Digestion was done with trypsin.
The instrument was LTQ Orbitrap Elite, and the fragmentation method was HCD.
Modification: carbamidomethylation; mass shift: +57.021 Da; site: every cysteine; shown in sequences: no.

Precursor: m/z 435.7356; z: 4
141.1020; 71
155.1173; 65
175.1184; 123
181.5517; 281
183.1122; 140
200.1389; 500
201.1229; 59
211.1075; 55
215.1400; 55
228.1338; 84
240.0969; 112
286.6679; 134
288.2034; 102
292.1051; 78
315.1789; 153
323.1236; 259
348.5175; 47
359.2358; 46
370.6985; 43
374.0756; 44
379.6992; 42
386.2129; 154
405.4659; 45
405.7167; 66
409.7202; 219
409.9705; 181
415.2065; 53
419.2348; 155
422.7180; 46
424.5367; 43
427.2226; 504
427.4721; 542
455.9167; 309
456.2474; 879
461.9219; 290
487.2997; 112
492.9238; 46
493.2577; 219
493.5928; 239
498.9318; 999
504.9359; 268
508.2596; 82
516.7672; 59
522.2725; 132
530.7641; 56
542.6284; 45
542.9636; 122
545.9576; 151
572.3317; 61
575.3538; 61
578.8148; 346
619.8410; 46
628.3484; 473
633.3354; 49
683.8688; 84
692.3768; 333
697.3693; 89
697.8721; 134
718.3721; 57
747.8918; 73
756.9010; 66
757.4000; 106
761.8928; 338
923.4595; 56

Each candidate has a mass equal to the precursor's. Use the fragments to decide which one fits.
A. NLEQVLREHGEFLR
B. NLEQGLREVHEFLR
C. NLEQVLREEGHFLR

(C)
Series b and y, matched ions: 15 for A, 10 for B and 18 for C.

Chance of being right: 99%
Explained peaks: 175.12 y1, 288.20 y2, 572.33 y4, 286.67 y4 2+, 315.18 y5 2+, 379.70 y6 2+, 522.27 y8 2+, 348.52 y8 3+, 578.81 y9 2+, 386.21 y9 3+, 628.35 y10 2+, 419.23 y10 3+, 692.38 y11 2+, 461.92 y11 3+, 756.90 y12 2+, 504.94 y12 3+, 542.63 y13 3+, 228.13 b2, 370.70 y6-H2O 2+, 619.84 y10-NH3 2+, 683.87 y11-NH3 2+, 747.89 y12-H2O 2+, 211.11 b2-NH3, 200.14 a2, 757.40 y12 2+ 13C